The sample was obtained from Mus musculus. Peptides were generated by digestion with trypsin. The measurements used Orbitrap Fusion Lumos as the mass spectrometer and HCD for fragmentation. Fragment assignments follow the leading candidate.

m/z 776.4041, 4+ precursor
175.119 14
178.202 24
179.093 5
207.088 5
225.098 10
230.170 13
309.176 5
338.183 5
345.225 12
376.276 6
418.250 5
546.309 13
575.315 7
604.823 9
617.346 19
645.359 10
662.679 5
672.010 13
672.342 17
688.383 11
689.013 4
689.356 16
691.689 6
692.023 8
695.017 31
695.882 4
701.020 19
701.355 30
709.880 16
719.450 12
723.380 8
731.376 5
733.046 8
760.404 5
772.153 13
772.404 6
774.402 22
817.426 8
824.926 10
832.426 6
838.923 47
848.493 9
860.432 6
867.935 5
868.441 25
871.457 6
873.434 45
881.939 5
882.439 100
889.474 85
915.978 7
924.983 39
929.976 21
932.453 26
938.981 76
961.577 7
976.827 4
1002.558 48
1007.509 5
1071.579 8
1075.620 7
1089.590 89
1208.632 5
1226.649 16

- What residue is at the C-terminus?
  That is arginine (R).

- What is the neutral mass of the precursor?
  Neutral mass: 3101.587 Da; formula: (m/z − 1.00728) × 4.

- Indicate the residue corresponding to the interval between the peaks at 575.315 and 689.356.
  The difference is 114.041, which corresponds to asparagine (N), residue mass 114.043.

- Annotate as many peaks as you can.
  y1 +R 175.119
y3 +AV 345.225
y5 +TE 575.315
y6 +N 689.356
y8 +IS 889.474
y9 +I 1002.558
y10 +S 1089.590
y11 +H 1226.649
b2 +[TMT6plex]-ST 418.250
b3 +Q 546.309
b4 +A 617.346
b5 +A 688.383
b6 +E 817.426
b7 +D 932.453
b8^2 +K[TMT6plex] 645.359
b9^2 +E 709.880
b10^2 +E 774.402
b11^2 +E 838.923
b12^2 +S 882.439
b13^2 +L 938.981
b14^2 +H 1007.509
b14^3 672.010
b15^3 +S 701.020
b23^3 976.827
y8-H2O 871.457
y10-H2O 1071.579
y11-H2O 1208.632
y11-H2O^2 604.823
b12-H2O^2 873.434
b13-H2O^2 929.976
parent-NH3^4 772.153
int. HS-H2O 207.088
int. HS 225.098
int. SLH 338.183
int. EDK[TMT6plex]E 731.376
whole tag 230.170
b14^3+i 672.342
b15^3+i 701.355
parent-NH3^4+i 772.404

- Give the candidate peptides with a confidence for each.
  [TMT6plex]-STQAAEDK[TMT6plex]EEESLHSIISNTEAVR
Reliability: high, 99%

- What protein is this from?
  Heat shock protein 75 kDa, mitochondrial (Trap1, Q9CQN1), residues 61 to 84.

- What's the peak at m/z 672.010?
  The peak at m/z 672.010 is assigned to b14^3, which represents the first 14 residues (STQAAEDKEEESLH), charge 3+.

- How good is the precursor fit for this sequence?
  Against the calculated m/z of 776.4043, the error is -0.3 ppm.